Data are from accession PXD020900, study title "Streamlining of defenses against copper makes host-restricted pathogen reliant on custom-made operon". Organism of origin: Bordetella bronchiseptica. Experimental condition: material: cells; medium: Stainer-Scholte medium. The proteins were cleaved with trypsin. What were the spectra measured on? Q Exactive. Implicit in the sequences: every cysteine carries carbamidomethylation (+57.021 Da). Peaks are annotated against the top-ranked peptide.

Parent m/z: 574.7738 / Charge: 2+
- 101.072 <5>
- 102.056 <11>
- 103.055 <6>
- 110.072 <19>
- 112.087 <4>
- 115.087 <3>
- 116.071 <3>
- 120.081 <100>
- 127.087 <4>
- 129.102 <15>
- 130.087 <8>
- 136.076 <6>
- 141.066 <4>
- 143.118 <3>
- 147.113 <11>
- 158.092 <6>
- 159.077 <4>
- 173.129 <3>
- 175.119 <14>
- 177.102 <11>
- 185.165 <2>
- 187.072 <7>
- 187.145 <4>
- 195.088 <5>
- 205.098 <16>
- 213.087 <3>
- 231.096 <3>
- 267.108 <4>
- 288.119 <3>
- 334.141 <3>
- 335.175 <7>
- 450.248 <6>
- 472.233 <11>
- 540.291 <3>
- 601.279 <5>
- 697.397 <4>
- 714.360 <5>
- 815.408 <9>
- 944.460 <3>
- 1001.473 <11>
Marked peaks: 102.056 E immonium, 110.072 H immonium, 120.081 F immonium, 129.102 y1-H2O, 130.087 y1-NH3, 147.113 y1, 159.077 int GE-CO, 177.102 a2, 187.072 int GE, 195.088 int HG, 205.098 b2, 213.087 int ET-H2O, 231.096 int ET, 267.108 int EH, 288.119 int GET, 334.141 b3, 335.175 y3, 472.233 y4, 601.279 y5, 714.360 y6, 815.408 y7, 944.460 y8, 1001.473 y9
Candidate peptides:
1. FGETLEHGMK [very high, 99%]
Modified residues: none
Formula: C50H77N13O16S
Precursor error: -0.1 ppm
Bond coverage: 8 of 9
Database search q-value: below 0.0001
From protein: Alanine--tRNA ligase (alaS, Q7WHL6)
Position in protein: 363-372
Taxon: Bordetella bronchiseptica
Order taken from the database: G8-M9